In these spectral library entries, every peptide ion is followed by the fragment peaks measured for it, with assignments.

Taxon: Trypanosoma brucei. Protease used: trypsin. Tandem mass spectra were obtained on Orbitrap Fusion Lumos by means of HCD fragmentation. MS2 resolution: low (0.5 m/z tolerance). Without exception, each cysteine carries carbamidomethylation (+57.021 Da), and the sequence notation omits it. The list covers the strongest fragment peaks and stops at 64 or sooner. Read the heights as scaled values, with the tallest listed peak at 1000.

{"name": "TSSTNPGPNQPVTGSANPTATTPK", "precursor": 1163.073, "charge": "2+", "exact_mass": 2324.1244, "mass_to_charge": [918.2, 1341.8, 1098.7, 1342.8, 1145.7, 494.3, 244.2, 708.5, 715.5, 1099.6, 1044.6, 1681.0, 1120.6, 345.3, 366.2, 446.3, 1738.0, 1146.7, 967.5, 984.5, 383.2, 909.6, 1836.1, 1835.1, 841.2, 477.2, 829.5, 709.4, 628.3, 340.2, 919.2, 517.2, 900.6, 690.4, 987.5, 1452.8, 627.3, 454.2, 473.2, 1469.9, 1244.8, 716.4, 455.3, 1144.7, 1682.0, 212.1, 896.2, 460.3, 645.2, 949.5, 856.5, 491.2, 710.4, 367.1, 438.2, 349.2, 1103.6, 1739.0, 832.6, 1591.8, 988.6, 476.3, 651.1, 226.2], "intensity": [1000, 828, 430, 332, 297, 243, 228, 212, 209, 190, 141, 137, 100, 99, 96, 90, 89, 88, 86, 84, 84, 84, 82, 82, 79, 79, 76, 72, 72, 68, 67, 64, 62, 62, 61, 60, 59, 57, 55, 55, 54, 51, 50, 48, 47, 46, 45, 44, 42, 41, 41, 39, 39, 39, 38, 38, 38, 37, 37, 37, 36, 36, 35, 35], "ion": ["y19²⁺", "y14", "", "y14 M+1", "y12", "", "y2", "", "y7", "", "y11", "y17", "", "y3", "", "y4", "y18", "y12 M+1", "b10-NH3", "b10", "", "", "y19 M+1", "y19", "y17²⁺", "", "y8", "", "b7-NH3", "", "", "y5", "y9", "", "y10", "y15-NH3", "b7-H2O", "", "b5-H2O", "y15", "y13", "y7 M+1", "", "", "y17 M+1", "", "", "", "", "", "b9", "b5", "", "", "", "", "", "y18 M+1", "", "", "y10 M+1", "", "", "y2-H2O"]}
Conf.: very strong, 99%

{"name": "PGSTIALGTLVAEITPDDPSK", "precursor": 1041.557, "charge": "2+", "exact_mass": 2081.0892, "mass_to_charge": [658.4, 331.2, 325.2, 1442.8, 1443.8, 759.4, 527.3, 343.2, 1072.6, 428.3, 659.4, 438.3, 1627.9, 1626.9, 456.3, 509.3, 640.4, 1555.9, 1171.6, 1556.9, 242.1, 872.5, 446.3, 499.3, 1073.6, 760.4, 429.3, 1001.6, 307.2, 328.1, 1284.8, 780.5, 612.5, 1172.6, 420.3, 491.2, 1385.8, 326.1, 332.2, 622.4, 893.5, 224.1, 1386.8, 1010.5, 415.2, 410.3, 439.3, 1444.8, 299.2, 1629.0, 313.2, 385.3, 412.3, 1424.8, 1285.8, 666.5, 528.3, 510.3, 684.4, 396.2, 781.5, 1002.6, 234.1, 613.4], "intensity": [1000, 794, 586, 501, 482, 472, 445, 398, 378, 358, 354, 306, 279, 277, 276, 271, 265, 251, 250, 232, 231, 220, 215, 201, 184, 183, 176, 170, 167, 166, 165, 154, 143, 142, 142, 139, 135, 130, 127, 120, 116, 115, 114, 110, 110, 110, 110, 108, 100, 100, 100, 100, 100, 96, 96, 95, 91, 90, 88, 87, 86, 86, 85, 85], "ion": ["y6", "y3", "b4-H2O", "y14", "y14 M+1", "y7", "b6", "b4", "y10", "a5 or y4-H2O", "y6 M+1", "b5-H2O", "y16 M+1", "y16", "b5", "b6-H2O", "b7 or y6-H2O", "y15", "y11", "y15 M+1", "b3", "y8", "y4", "a6", "y10 M+1", "y7 M+1", "", "y9", "", "", "y12", "b9-H2O", "a7", "y11 M+1", "", "", "y13", "", "", "b7-H2O", "b10-H2O", "b3-H2O", "y13 M+1", "b11", "", "", "b5-H2O M+1", "", "", "", "y3-H2O", "", "", "b15 or y14-H2O", "y12 M+1", "", "b6 M+1", "b6-H2O M+1", "", "", "b9-H2O M+1", "y9 M+1", "y2", ""]}
Conf.: very strong, 98%

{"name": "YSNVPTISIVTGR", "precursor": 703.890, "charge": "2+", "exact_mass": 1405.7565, "mass_to_charge": [943.7, 944.6, 136.2, 365.2, 686.4, 186.2, 436.3, 419.3, 347.2, 632.4, 472.3, 251.2, 215.2, 223.2, 185.2, 159.1, 855.6, 490.3, 560.3, 175.2, 130.1, 659.4, 685.3, 129.2, 401.2, 1156.8, 846.6, 745.6, 432.3, 464.3, 228.2, 413.3, 926.6, 187.1, 157.1, 638.4, 668.4, 676.5, 567.3, 202.2, 880.6, 201.2, 561.3, 131.1, 633.4, 658.3, 751.5, 555.3, 925.6, 667.4, 301.2, 573.3, 329.2, 199.2, 286.2, 529.3, 169.1, 333.2, 585.3, 993.7, 856.7, 246.2, 621.3, 1108.7], "intensity": [1000, 442, 240, 193, 134, 121, 119, 116, 108, 106, 105, 103, 88, 86, 83, 83, 82, 79, 79, 74, 72, 70, 69, 65, 62, 62, 60, 59, 58, 57, 56, 55, 53, 53, 52, 52, 51, 51, 51, 50, 50, 49, 48, 47, 47, 46, 46, 46, 46, 45, 45, 45, 45, 44, 43, 43, 43, 43, 42, 41, 41, 41, 41, 40], "ion": ["y9", "y9 M+1", "", "b3", "", "", "a4", "", "b3-H2O", "y6", "y9²⁺", "b2", "y2-NH3", "a2", "", "", "", "", "", "y1", "", "", "", "", "", "y11", "y8", "y7", "y4", "b4", "", "", "y9-NH3", "", "y1-H2O", "", "", "", "", "", "", "", "b5", "", "y6 M+1", "", "", "", "y9-H2O", "", "", "", "", "", "", "", "", "y3", "", "", "", "", "", ""]}
Conf.: very strong, 99%